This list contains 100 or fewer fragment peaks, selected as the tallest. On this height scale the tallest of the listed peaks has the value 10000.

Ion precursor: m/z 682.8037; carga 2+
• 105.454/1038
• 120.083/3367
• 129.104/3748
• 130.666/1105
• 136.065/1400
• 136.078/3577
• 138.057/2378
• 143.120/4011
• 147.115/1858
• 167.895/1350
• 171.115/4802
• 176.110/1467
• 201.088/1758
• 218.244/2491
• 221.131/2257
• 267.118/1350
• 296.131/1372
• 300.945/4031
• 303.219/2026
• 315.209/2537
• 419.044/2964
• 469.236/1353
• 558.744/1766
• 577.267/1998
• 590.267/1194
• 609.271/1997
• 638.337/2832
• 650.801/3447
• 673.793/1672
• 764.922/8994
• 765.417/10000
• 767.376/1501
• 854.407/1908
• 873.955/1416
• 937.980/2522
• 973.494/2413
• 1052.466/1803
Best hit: FTDM(ox)SEGYDRK (confidence 99%)
Mods: oxidation on M4
Monoisotopic mass: 1363.5714 Da
Precursor error: +15.7 ppm
Explained intensity: 35%
Bonds covered: 7 of 10
Neutral mass: 1363.593 Da
Fragment annotation: 120.083 (imm F), 129.104 (y(1)-H2O+), 136.078 (imm Y), 147.115 (y(1)+), 221.131 (a(2)+), 303.219 (y(2)+), 558.744 (y(9)++), 577.267 (y(10)-CH4SO++), 609.271 (y(10)++), 638.337 (y(5)+), 650.801 (parent-CH4SO++), 673.793 (parent-H2O++), 767.376 (y(6)+), 854.407 (y(7)+)

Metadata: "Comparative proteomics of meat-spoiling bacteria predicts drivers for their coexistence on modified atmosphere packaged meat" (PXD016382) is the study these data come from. Experimental condition: material: bacterial cells; medium: meat simulation medium; time: exponential growth phase. Proteins were digested with trypsin. Data were collected with HCD fragmentation on Q Exactive HF-X.